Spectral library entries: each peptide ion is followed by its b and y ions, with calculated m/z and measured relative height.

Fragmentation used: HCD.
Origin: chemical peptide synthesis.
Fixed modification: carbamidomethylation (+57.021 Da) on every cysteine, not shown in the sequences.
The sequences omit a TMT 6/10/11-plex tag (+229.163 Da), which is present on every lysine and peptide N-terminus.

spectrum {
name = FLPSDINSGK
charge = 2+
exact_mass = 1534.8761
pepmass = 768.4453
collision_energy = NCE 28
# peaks
376.276; 21 <y1>
377.239; 73 <b1>
433.297; 11 <y2>
490.323; 100 <b2>
520.329; 10 <y3>
523.788; 6 <y8++>
580.330; 9 <y9++>
587.375; 2 <b3>
634.372; 16 <y4>
674.407; 2 <b4>
747.456; 40 <y5>
789.434; 38 <b5>
862.483; 4 <y6>
902.518; 4 <b6>
949.515; 4 <y7>
1016.561; 3 <b7>
1046.568; 66 <y8>
1159.652; 12 <y9>
}

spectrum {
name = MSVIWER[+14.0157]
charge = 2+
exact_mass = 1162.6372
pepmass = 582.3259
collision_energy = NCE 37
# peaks
189.135; 100 <y1>
318.177; 5 <y2>
361.211; 16 <b1>
448.243; 18 <b2>
504.257; 4 <y3>
547.311; 38 <b3>
617.341; 6 <y4>
660.395; 42 <b4>
716.409; 3 <y5>
803.441; 11 <y6>
846.474; 7 <b5>
975.517; 3 <b6>
}

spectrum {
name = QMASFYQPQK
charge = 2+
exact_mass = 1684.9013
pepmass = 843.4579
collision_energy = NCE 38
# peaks
358.229; 61 <b1>
376.276; 47 <y1>
489.269; 38 <b2>
504.334; 8 <y2>
560.306; 26 <b3>
601.387; 100 <y3>
647.338; 31 <b4>
729.446; 7 <y4>
794.407; 28 <b5>
892.509; 8 <y5>
957.470; 22 <b6>
1039.577; 5 <y6>
1085.529; 19 <b7>
1126.609; 4 <y7>
1197.646; 2 <y8>
1328.687; 3 <y9>
}

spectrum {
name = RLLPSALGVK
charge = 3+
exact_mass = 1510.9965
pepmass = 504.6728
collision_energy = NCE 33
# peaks
193.639; 3 <b1++>
238.176; 3 <y2++>
250.181; 4 <b2++>
306.723; 10 <b3++>
323.228; 4 <y4++>
355.250; 8 <b4++>
376.276; 52 <y1>
386.271; 2 <b1>
398.766; 21 <b5++>
434.284; 55 <b6++>
450.789; 4 <y7++>
475.344; 22 <y2>
490.826; 56 <b7++>
519.337; 36 <b8++>
532.366; 100 <y3>
568.871; 9 <b9++>
612.439; 4 <b3>
645.450; 14 <y4>
716.487; 4 <y5>
796.524; 3 <b5>
803.519; 3 <y6>
867.561; 11 <b6>
900.572; 3 <y7>
980.645; 1 <b7>
1037.667; 3 <b8>
}

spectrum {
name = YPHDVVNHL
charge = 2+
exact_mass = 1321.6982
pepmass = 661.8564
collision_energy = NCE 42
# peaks
269.161; 27 <y2>
371.690; 100 <b4++>
383.204; 5 <y3>
393.234; 46 <b1>
421.224; 23 <b5++>
470.758; 4 <b6++>
482.272; 1 <y4>
490.286; 7 <b2>
527.780; 2 <b7++>
581.341; 1 <y5>
627.345; 7 <b3>
742.372; 51 <b4>
841.441; 12 <b5>
930.479; 2 <y8>
940.509; 6 <b6>
1054.552; 6 <b7>
}

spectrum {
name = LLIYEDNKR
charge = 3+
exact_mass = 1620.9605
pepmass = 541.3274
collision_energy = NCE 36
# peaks
175.119; 25 <y1>
266.692; 5 <y2++>
323.714; 100 <y3++>
343.254; 26 <b1>
381.227; 30 <y4++>
445.748; 1 <y5++>
456.338; 35 <b2>
527.280; 4 <y6++>
569.422; 37 <b3>
583.822; 7 <y7++>
640.364; 17 <y8++>
646.420; 4 <y3>
724.432; 10 <b8++>
761.447; 2 <y4>
861.528; 7 <b5>
890.489; 2 <y5>
976.555; 16 <b6>
1053.553; 6 <y6>
1166.637; 2 <y7>
1279.721; 1 <y8>
}

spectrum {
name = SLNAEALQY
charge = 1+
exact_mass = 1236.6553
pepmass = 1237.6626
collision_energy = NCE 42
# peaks
182.081; 2 <y1>
317.202; 73 <b1>
430.286; 40 <b2>
544.329; 100 <b3>
615.366; 46 <b4>
744.409; 58 <b5>
815.446; 12 <b6>
}

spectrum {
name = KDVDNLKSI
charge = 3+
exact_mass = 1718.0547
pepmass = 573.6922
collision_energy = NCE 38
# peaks
132.102; 1 <y1>
219.134; 2 <y2>
294.218; 5 <b1++>
351.731; 97 <b2++>
401.265; 13 <b3++>
458.779; 100 <b4++>
459.777; 5 <y6++>
515.800; 27 <b5++>
572.342; 17 <b6++>
576.392; 24 <y3>
587.428; 2 <b1>
689.476; 9 <y4>
702.455; 7 <b2>
750.971; 2 <b7++>
803.519; 32 <y5>
916.550; 4 <b4>
918.546; 8 <y6>
1017.614; 14 <y7>
1030.593; 4 <b5>
1132.641; 3 <y8>
1143.677; 3 <b6>
}

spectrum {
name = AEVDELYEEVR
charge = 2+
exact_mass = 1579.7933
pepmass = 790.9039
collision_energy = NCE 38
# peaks
175.119; 76 <y1>
274.187; 100 <y2>
301.207; 31 <b1>
403.230; 22 <y3>
430.250; 42 <b2>
529.318; 11 <b3>
532.273; 4 <y4>
644.345; 36 <b4>
695.336; 4 <y5>
773.388; 40 <b5>
808.420; 11 <y6>
886.472; 30 <b6>
937.463; 23 <y7>
1049.535; 8 <b7>
1052.490; 5 <y8>
1151.558; 7 <y9>
1178.578; 7 <b8>
1280.600; 4 <y10>
1307.620; 4 <b9>
}

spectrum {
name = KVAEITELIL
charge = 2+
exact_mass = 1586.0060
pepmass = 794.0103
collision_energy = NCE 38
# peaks
245.186; 3 <y2>
500.334; 18 <b5++>
550.858; 29 <b6++>
587.428; 3 <b1>
615.379; 100 <b7++>
671.921; 25 <b8++>
686.497; 2 <b2>
728.463; 1 <b9++>
757.534; 3 <b3>
886.576; 6 <b4>
999.660; 3 <b5>
1100.708; 2 <b6>
1229.751; 8 <b7>
1342.835; 2 <b8>
}

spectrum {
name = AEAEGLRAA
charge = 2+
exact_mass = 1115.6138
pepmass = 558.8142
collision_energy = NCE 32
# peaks
161.092; 17 <y2>
301.207; 19 <b1>
317.193; 3 <y3>
430.250; 31 <b2>
478.772; 100 <b7++>
487.299; 65 <y5>
501.287; 23 <b3>
514.290; 23 <b8++>
616.341; 8 <y6>
630.330; 64 <b4>
687.351; 65 <b5>
800.435; 24 <b6>
816.421; 19 <y8>
}

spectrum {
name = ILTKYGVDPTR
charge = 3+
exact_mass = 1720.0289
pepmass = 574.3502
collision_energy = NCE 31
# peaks
175.119; 8 <y1>
343.254; 4 <b1>
373.219; 67 <y3>
456.338; 1 <b2>
457.826; 3 <b4++>
539.357; 2 <b5++>
567.868; 3 <b6++>
617.402; 3 <b7++>
633.356; 1 <y9++>
674.916; 100 <b8++>
689.898; 4 <y10++>
773.966; 3 <b10++>
}

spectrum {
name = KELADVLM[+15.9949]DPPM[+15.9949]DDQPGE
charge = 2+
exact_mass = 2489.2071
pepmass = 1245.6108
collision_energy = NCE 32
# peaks
148.060; 4 <y1>
205.082; 13 <y2>
302.135; 82 <y3>
430.193; 7 <y4>
587.428; 25 <b1>
716.471; 24 <b2>
745.420; 94 <b9++>
793.947; 11 <b10++>
829.555; 22 <b3>
842.473; 3 <b11++>
900.592; 19 <b4>
904.335; 14 <y8>
973.504; 5 <b13++>
1001.388; 100 <y9>
1015.619; 92 <b5>
1031.018; 11 <b14++>
1095.047; 6 <b15++>
1114.687; 43 <b6>
1116.415; 3 <y10>
1227.771; 40 <b7>
1374.807; 20 <b8>
1489.834; 71 <b9>
}

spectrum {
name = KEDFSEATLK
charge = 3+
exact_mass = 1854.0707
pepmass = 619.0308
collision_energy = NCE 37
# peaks
294.218; 3 <b1++>
358.739; 8 <b2++>
376.276; 31 <y1>
416.252; 100 <b3++>
489.360; 21 <y2>
489.787; 9 <b4++>
533.303; 16 <b5++>
587.428; 3 <b1>
590.407; 22 <y3>
597.824; 39 <b6++>
633.343; 23 <b7++>
661.445; 21 <y4>
683.866; 14 <b8++>
716.471; 1 <b2>
740.408; 3 <b9++>
790.487; 8 <y5>
831.498; 9 <b3>
877.519; 9 <y6>
978.566; 2 <b4>
1024.588; 14 <y7>
1065.598; 2 <b5>
1139.615; 3 <y8>
1194.641; 5 <b6>
1265.678; 3 <b7>
1268.657; 2 <y9>
1366.725; 2 <b8>
}